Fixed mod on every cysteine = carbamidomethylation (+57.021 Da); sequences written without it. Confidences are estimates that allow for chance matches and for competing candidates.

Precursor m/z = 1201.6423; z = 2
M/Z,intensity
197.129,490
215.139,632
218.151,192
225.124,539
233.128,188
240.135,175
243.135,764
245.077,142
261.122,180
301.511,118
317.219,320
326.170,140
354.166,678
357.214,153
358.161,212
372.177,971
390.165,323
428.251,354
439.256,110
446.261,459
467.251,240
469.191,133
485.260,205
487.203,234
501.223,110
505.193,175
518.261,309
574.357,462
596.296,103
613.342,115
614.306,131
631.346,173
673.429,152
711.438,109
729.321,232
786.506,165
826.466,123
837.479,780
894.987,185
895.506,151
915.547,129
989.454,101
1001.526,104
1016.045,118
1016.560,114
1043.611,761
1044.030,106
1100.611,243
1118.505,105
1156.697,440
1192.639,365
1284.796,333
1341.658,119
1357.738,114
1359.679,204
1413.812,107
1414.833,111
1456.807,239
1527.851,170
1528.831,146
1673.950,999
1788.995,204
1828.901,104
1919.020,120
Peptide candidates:
* EIELEDPYEKIGAELVKEVAK (confidence 99%)
Elemental formula: C108H176N24O37 | Cleavages seen: 16 of 20 | Species: Streptomyces peucetius | Residues whose order the peaks leave open: E1-I2, P7-Y8, G12-A13, A20-K21
Assignments:
m/z 215.139: a2
m/z 218.151: y2
m/z 225.124: b2-H2O
m/z 233.128: int(PY-CO)
m/z 243.135: b2
m/z 245.077: int(ED)
m/z 261.122: int(PY)
m/z 317.219: y3
m/z 354.166: b3-H2O
m/z 357.214: int(VKE)
m/z 358.161: int(LED)
m/z 372.177: b3
m/z 390.165: int(PYE)
m/z 428.251: y4-H2O
m/z 446.261: y4
m/z 467.251: b4-H2O
m/z 485.260: b4
m/z 487.203: int(ELED)
m/z 505.193: int(EDPY)
m/z 518.261: int(PYEK)
m/z 574.357: y5
m/z 596.296: b5-H2O
m/z 614.306: b5
m/z 631.346: int(PYEKI)
m/z 673.429: y6
m/z 729.321: b6
m/z 786.506: y7
m/z 837.479: y15++
m/z 894.987: y16++
m/z 915.547: y8
m/z 989.454: b8
m/z 1016.045: y18++
m/z 1043.611: y10
m/z 1118.505: b9
m/z 1156.697: y11
m/z 1192.639: precursor-H2O++
m/z 1284.796: y12
m/z 1341.658: b11-H2O
m/z 1359.679: b11
m/z 1413.812: y13
m/z 1673.950: y15
m/z 1788.995: y16
m/z 1828.901: b16

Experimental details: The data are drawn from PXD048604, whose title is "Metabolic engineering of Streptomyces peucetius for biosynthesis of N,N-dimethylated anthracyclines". The sample derives from Streptomyces peucetius subsp. caesius. Digestion enzyme: trypsin. For these measurements the instrument was Q Exactive HF and fragmentation was done by HCD.